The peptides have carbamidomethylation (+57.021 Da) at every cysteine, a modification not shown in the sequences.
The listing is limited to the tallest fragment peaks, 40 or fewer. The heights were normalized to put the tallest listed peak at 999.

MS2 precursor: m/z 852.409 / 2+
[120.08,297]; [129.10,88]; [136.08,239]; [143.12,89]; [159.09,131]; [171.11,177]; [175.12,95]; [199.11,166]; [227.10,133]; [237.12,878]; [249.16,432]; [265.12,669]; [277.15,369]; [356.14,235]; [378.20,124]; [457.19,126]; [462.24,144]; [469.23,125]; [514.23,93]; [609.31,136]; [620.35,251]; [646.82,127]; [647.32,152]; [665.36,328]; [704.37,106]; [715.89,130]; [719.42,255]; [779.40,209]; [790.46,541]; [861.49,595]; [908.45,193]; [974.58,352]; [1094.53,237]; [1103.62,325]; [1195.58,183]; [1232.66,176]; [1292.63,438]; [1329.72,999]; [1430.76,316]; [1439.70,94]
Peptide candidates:
- TYFPTWEGLFWEK (confidence 0.99)
Modified residues: none
Calculated mass: 1702.8031 Da
Intensity explained: 41%
Bond coverage: 8 of 12
Protein: Pre-mRNA-processing-splicing factor 8 (PRPF8, Q6P2Q9)
Residues: 1493-1505
Order not fixed by the main ion series: T1-Y2, G8-L9, W11-K13
Peak annotations:
y3	462.24
y4	609.31
y6	779.40
y7	908.45
y8	1094.53
y9	1195.58
y10	1292.63
y10²⁺	646.82
y11	1439.70
b2	265.12
y1-H2O	129.10
y5-H2O	704.37
a2	237.12
int PTWE	514.23
Imm-F	120.08
Imm-Y	136.08
Imm-W	159.09
y10²⁺ M+1	647.32

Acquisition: The sample derives from Homo sapiens. Conditions of this sample: run type: fraction series; strain: Hep3B; material: cells; health: hepatocellular carcinoma; method: Q Exactive, data-dependent LC-MS/MS; fraction: fraction 16. The data were collected using HCD fragmentation.